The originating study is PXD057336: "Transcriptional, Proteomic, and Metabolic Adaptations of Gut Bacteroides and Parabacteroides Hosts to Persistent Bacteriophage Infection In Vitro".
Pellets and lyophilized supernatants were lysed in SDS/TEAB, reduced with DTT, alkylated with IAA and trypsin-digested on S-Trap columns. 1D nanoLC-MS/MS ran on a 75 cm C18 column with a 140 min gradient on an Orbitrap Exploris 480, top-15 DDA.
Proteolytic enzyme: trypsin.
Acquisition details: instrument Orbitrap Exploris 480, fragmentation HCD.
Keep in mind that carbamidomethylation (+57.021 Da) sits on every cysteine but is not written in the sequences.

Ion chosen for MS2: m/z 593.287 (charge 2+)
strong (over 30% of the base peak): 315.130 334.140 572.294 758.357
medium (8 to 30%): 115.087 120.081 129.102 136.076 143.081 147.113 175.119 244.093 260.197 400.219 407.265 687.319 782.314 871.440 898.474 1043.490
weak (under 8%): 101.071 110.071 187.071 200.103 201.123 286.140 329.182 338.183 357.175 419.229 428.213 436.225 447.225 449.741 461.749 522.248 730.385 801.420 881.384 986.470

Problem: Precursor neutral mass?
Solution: It comes to 1184.559 Da, via (m/z − 1.00728) × 2.

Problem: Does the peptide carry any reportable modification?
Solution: No modification to report.

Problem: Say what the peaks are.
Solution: 572.29 is y4, 758.36 is y6, 315.13 is b4, 143.08 is b2, 115.09 is a2, 1043.49 is y9, 687.32 is y5, 871.44 is y7, 136.08 is immonium Y, 175.12 is y1, 400.22 is a5, 244.09 is int(AGD), 522.25 is y9(2+), 200.10 is b3, 428.21 is b5, 357.18 is int(AGDI), 986.47 is y8, 338.18 is y2, 436.23 is y7(2+), 110.07 is immonium H, 187.07 is int(AD), 286.14 is int(GDI)

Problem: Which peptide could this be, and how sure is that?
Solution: {"AAGDIADPHYR": "99%"}

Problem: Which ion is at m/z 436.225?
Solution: Ion: y7(2+). m/z: 436.225. Corresponds to the last 7 residues (IADPHYR), charge 2+.

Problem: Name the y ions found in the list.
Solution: y1, y2, y4, y5, y6, y7, y8 and y9.

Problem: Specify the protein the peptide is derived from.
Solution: Thioredoxin reductase (BILFYP9_03407, A0A6N2WF60, Bacteroides intestinalis), residues 280 to 290; the same sequence is also encoded elsewhere (other genes: 2).

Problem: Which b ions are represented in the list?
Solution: b2, b3, b4 and b5.